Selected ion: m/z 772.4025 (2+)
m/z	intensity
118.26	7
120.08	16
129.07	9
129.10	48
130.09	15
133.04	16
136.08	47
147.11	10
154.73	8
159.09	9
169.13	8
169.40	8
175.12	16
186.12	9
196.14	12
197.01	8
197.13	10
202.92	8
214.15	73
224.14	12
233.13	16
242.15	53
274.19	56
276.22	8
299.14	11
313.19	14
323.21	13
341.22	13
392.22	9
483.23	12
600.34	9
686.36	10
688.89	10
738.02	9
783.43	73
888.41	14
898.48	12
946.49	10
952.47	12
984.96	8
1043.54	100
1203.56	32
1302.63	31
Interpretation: QIVC(+57.02)PYPPLSDVR
Certainty: 0.99
Also possible: nothing close
Elemental formula: C69H110N18O20S
Monoisotopic mass: 1542.7864 Da
Cleavages seen: 7 of 12
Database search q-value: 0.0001
Protein: Methionine aminopeptidase 2 (TGGT1_305460, S7UI71)
Residues: 441-453
Taxon: Toxoplasma gondii
Neutral mass: 1542.790 Da
Order taken from the database: Q1-I2, P7-D11
Peak assignments:
118.26	7	?
120.08	16	?
129.07	9	?
129.10	48	?
130.09	15	?
133.04	16	Imm-C(cam)
136.08	47	Imm-Y
147.11	10	?
154.73	8	?
159.09	9	?
169.13	8	?
169.40	8	?
175.12	16	y1
186.12	9	?
196.14	12	?
197.01	8	?
197.13	10	?
202.92	8	?
214.15	73	a2
224.14	12	b2-H2O
233.13	16	?
242.15	53	b2
274.19	56	y2
276.22	8	?
299.14	11	?
313.19	14	?
323.21	13	b3-H2O
341.22	13	b3
392.22	9	y7(2+)
483.23	12	b4-H2O
600.34	9	?
686.36	10	?
688.89	10	?
738.02	9	?
783.43	73	y7
888.41	14	?
898.48	12	?
946.49	10	y8
952.47	12	?
984.96	8	?
1043.54	100	y9
1203.56	32	?
1302.63	31	y11

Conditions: The material is from Toxoplasma gondii GT1. The sample was digested using trypsin. Measurements were performed with Q Exactive Plus as the instrument.